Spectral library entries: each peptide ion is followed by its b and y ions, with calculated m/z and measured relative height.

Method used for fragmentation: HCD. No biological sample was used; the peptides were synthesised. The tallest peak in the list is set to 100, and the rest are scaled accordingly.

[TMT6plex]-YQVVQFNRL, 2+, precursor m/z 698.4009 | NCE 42
132.102: 2 y1
288.203: 9 y2
393.234: 56 b1
402.246: 7 y3
521.292: 100 b2
549.314: 8 y4
620.361: 92 b3
632.854: 2 b8(2+)
677.373: 8 y5
719.429: 51 b4
776.441: 10 y6
847.488: 30 b5
875.510: 9 y7
994.556: 4 b6
1003.568: 13 y8
1108.599: 8 b7

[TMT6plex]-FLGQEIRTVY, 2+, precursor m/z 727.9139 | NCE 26
281.150: 5 y2
377.239: 28 b1
490.323: 23 b2
537.319: 38 b7(2+)
538.298: 6 y4
587.843: 27 b8(2+)
637.377: 97 b9(2+)
651.382: 93 y5
675.403: 11 b4
780.425: 5 y6
804.445: 100 b5
908.484: 7 y7
917.529: 16 b6
965.505: 41 y8
1078.589: 41 y9

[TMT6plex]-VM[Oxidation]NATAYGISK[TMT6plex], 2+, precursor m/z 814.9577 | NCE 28
329.239: 100 b1
376.276: 60 y1
463.308: 73 y2
476.274: 20 b2
576.392: 19 y3
590.317: 16 b3
633.413: 49 y4
661.354: 21 b4
762.402: 23 b5
796.477: 50 y5
833.439: 19 b6
867.514: 52 y6
968.561: 44 y7
996.502: 19 b7
1053.524: 20 b8
1153.641: 18 y9
1166.608: 18 b9
1300.677: 25 y10

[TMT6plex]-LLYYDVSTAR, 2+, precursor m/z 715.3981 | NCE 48
175.119: 94 y1
246.156: 19 y2
343.254: 100 b1
347.204: 8 y3
434.236: 7 y4
456.338: 55 b2
533.304: 46 y5
619.402: 30 b3
648.331: 3 y6
782.465: 6 b4
811.394: 3 y7
897.492: 28 b5
974.458: 3 y8
1087.542: 3 y9

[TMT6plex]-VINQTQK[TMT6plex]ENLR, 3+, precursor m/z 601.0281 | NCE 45
175.119: 76 y1
288.203: 16 y2
329.239: 100 b1
402.246: 23 y3
442.323: 36 b2
444.777: 2 y5(2+)
508.806: 2 y6(2+)
531.289: 6 y4
556.366: 26 b3
559.330: 2 y7(2+)
623.359: 2 y8(2+)
635.898: 3 b7(2+)
680.381: 5 y9(2+)
684.424: 9 b4
700.419: 3 b8(2+)
736.923: 5 y10(2+)
757.441: 4 b9(2+)
785.472: 5 b5
813.983: 3 b10(2+)
888.546: 2 y5
913.530: 3 b6
1016.605: 2 y6
1117.653: 2 y7
1245.711: 1 y8
1359.754: 1 y9

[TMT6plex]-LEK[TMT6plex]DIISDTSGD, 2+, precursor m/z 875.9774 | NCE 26
278.098: 3 y3
343.254: 7 b1
379.146: 3 y4
472.297: 7 b2
581.205: 7 y6
585.879: 36 b6(2+)
629.395: 12 b7(2+)
686.908: 100 b8(2+)
694.289: 2 y7
737.432: 35 b9(2+)
780.948: 35 b10(2+)
807.373: 6 y8
809.459: 25 b11(2+)
944.582: 11 b4
1057.666: 4 b5
1170.750: 6 b6

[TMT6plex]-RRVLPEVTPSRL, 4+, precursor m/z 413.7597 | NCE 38
181.462: 1 b2(3+)
236.648: 10 y4(2+)
252.180: 3 b4(3+)
271.690: 3 b2(2+)
284.531: 10 b5(3+)
288.203: 2 y2
321.224: 3 b3(2+)
327.545: 26 b6(3+)
360.568: 2 b7(3+)
375.235: 14 y3
377.766: 6 b4(2+)
426.292: 7 b5(2+)
472.288: 67 y4
490.814: 100 b6(2+)
540.348: 4 b7(2+)
573.336: 7 y5
672.404: 1 y6

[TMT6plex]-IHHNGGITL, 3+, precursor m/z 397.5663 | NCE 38
132.102: 41 y1
233.150: 14 y2
240.660: 2 b2(2+)
309.190: 24 b3(2+)
343.254: 33 b1
366.211: 40 b4(2+)
394.722: 63 b5(2+)
423.233: 100 b6(2+)
479.775: 2 b7(2+)
480.313: 91 b2
617.372: 11 b3
731.415: 1 b4
845.458: 4 b6

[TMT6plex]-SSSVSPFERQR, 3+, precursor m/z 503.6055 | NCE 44
175.119: 44 y1
230.143: 13 y3(2+)
294.664: 2 y4(2+)
303.178: 16 y2
317.202: 11 b1
368.198: 1 y5(2+)
404.234: 22 b2
416.725: 11 y6(2+)
459.279: 5 y3
460.241: 6 y7(2+)
491.266: 100 b3
509.775: 2 y8(2+)
553.291: 5 y9(2+)
588.321: 3 y4
590.335: 31 b4
596.807: 4 y10(2+)
603.819: 1 b9(2+)
667.849: 4 b10(2+)
677.367: 39 b5
735.390: 2 y5
832.442: 5 y6
919.474: 2 y7
921.488: 1 b7

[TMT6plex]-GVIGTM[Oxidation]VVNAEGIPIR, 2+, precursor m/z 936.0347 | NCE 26
175.119: 51 y1
287.192: 17 b1
385.256: 73 y3
386.260: 98 b2
498.340: 8 y4
499.344: 100 b3
555.361: 98 y5
556.366: 35 b4
657.413: 21 b5
684.404: 15 y6
755.441: 12 y7
804.449: 18 b6
1067.621: 20 y10
1116.628: 8 b9
1187.666: 7 b10
1214.656: 9 y11
1315.704: 12 y12
1316.708: 40 b11
1372.725: 61 y13
1373.730: 32 b12
1486.814: 62 b13
1584.878: 8 y15

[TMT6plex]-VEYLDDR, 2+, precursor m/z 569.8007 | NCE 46
175.119: 100 y1
290.146: 88 y2
329.239: 23 b1
405.173: 4 y3
458.281: 58 b2
518.257: 2 y4
621.345: 20 b3
681.320: 6 y5
734.429: 2 b4
810.363: 2 y6
849.456: 4 b5

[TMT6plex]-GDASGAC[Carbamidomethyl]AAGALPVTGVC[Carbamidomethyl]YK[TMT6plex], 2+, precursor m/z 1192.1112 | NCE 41
287.192: 11 b1
376.276: 58 y1
402.219: 100 b2
473.256: 29 b3
539.339: 33 y2
560.288: 32 b4
617.309: 39 b5
688.346: 42 b6
699.370: 52 y3
798.438: 11 y4
848.377: 49 b7
855.460: 24 y5
919.414: 35 b8
956.507: 25 y6
990.451: 32 b9
1047.473: 50 b10
1118.510: 42 b11
1152.628: 34 y8
1231.594: 15 b12
1393.771: 2 y11

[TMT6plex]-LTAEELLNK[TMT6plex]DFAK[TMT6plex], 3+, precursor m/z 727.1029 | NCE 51
343.254: 100 b1
376.276: 48 y1
444.302: 66 b2
447.313: 27 y2
515.339: 45 b3
594.381: 28 y3
644.382: 68 b4
709.408: 10 y4
773.424: 61 b5
868.503: 2 y11(2+)
886.508: 15 b6
999.592: 3 b7
1113.635: 2 b8

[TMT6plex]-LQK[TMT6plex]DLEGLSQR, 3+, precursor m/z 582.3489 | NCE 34
175.119: 36 y1
303.178: 3 y2
343.254: 15 b1
390.210: 4 y3
414.789: 8 b3(2+)
471.313: 6 b2
472.302: 100 b4(2+)
503.294: 2 y4
528.845: 16 b5(2+)
560.315: 29 y5
593.366: 41 b6(2+)
621.877: 43 b7(2+)
637.867: 8 y9(2+)
678.419: 27 b8(2+)
689.358: 7 y6
701.896: 19 y10(2+)
721.935: 20 b9(2+)
785.964: 19 b10(2+)
802.442: 31 y7
917.469: 3 y8